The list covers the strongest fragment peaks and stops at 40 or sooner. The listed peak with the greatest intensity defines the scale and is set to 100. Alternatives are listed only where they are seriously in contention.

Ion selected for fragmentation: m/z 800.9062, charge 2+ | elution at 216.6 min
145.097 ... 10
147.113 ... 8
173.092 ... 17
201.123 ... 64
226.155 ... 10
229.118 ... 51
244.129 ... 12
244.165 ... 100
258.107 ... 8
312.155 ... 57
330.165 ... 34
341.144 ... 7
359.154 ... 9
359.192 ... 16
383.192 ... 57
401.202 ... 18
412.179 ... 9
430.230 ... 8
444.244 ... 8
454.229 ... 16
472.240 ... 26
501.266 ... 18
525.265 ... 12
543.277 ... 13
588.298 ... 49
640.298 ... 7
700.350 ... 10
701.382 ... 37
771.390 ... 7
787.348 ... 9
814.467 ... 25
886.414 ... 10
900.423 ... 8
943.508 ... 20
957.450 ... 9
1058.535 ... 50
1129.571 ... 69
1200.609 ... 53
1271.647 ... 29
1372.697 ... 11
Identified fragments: int. TA-CO 145.10, y1 147.11, int. TA 173.09, a2 201.12, y2-H2O 226.16, b2 229.12, int. TAA 244.13, y2 244.17, int. AAD 258.11, b3-H2O 312.16, b3 330.17, y3 359.19, b4-H2O 383.19, b4 401.20, y4 430.23, a5 444.24, b5-H2O 454.23, b5 472.24, y5 501.27, b6-H2O 525.27, b6 543.28, y6 588.30, b7-H2O 640.30, y7 701.38, b8 787.35, y8 814.47, b9 900.42, y9 943.51, y10 1058.54, y11 1129.57, y12 1200.61, y13 1271.65, y14 1372.70
Best hit: DLTAAADELLSAADPK - almost certain, 99%
Mods: none; Error: -0.8 ppm; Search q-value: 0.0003; Residues the ladder does not order: D1-L2

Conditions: The study examines how naturally resistant marine Synechococcus cyanobacteria resist infection by specialist and generalist cyanophages, and whether resistance acts outside the cell (blocking entry) or inside it (arrest during infection). Proteomics was run on cyanobacterial cultures infected with cyanophages, plus an uninfected culture. Experimental condition: organism: Synechococcus; treatment: cyanophage infection. Proteolytic enzyme: trypsin. Fragmentation was carried out by HCD, with Q Exactive as the instrument.